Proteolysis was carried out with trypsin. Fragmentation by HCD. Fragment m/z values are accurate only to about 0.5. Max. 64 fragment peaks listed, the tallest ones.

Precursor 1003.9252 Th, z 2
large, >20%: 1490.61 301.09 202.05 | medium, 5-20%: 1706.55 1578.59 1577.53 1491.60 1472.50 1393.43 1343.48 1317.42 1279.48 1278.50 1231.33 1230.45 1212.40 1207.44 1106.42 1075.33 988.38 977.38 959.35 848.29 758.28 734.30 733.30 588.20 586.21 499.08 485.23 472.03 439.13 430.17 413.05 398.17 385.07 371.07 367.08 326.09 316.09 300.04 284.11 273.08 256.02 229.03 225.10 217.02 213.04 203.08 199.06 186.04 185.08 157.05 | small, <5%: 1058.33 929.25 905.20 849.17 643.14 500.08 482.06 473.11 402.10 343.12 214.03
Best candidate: SNVESPDATEEDFTSHIE
Probability: 0.99
Monoisotopic mass: 2005.8389 Da
Mass error: -1.5 ppm
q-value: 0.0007
Order not fixed by the main ion series: S1-N2, P6-D7, H16-E18
Marked peaks: {"y3": 398.17, "y4": 485.23, "y5": 586.21, "y6": 733.30, "y7": 848.29, "y8": 977.38, "y9": 1106.42, "y10": 1207.44, "y11": 1278.50, "y13": 1490.61, "y14": 1577.53, "y15": 1706.55, "b2": 202.05, "b3": 301.09, "b4": 430.17, "y8-H2O": 959.35, "y13-H2O": 1472.50, "b2-NH3": 185.08, "b3-NH3": 284.11, "b4-NH3": 413.05, "b5-H2O": 499.08, "a3": 273.08, "a4": 402.10, "y6 iso1": 734.30, "y7 iso1": 849.17, "y11 iso1": 1279.48, "y13 iso1": 1491.60, "y14 iso1": 1578.59}